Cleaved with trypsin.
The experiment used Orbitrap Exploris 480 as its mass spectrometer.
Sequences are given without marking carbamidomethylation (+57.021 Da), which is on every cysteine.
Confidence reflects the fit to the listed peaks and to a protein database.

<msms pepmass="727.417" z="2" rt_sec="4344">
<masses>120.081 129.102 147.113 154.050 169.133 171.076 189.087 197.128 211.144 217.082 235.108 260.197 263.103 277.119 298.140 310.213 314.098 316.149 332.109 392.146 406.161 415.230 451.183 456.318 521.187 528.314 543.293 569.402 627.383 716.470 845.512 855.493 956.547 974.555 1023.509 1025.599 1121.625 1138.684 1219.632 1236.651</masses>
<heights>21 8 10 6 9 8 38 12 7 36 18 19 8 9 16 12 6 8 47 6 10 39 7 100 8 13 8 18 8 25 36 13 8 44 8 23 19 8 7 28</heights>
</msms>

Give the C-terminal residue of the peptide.
Lysine, K.

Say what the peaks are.
415.230  y4
1025.599  y10
298.140  b3-H2O
528.314  y5
855.493  y8
147.113  y1
1138.684  y11
129.102  y1-H2O
627.383  y6
316.149  b3

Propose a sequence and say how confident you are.
DSILGLEVVLPNGK
Conf.: 0.99
Next best: nothing close
Another precursor seems to contribute: SEDFEEFLPVLK, 2+, precursor 726.87. Ions: b2 217.082, y2 260.197, b3 332.109, y4 456.318, y5 569.402, y6 716.470, y7 845.512, y8 974.555, y9 1121.625, y10 1236.651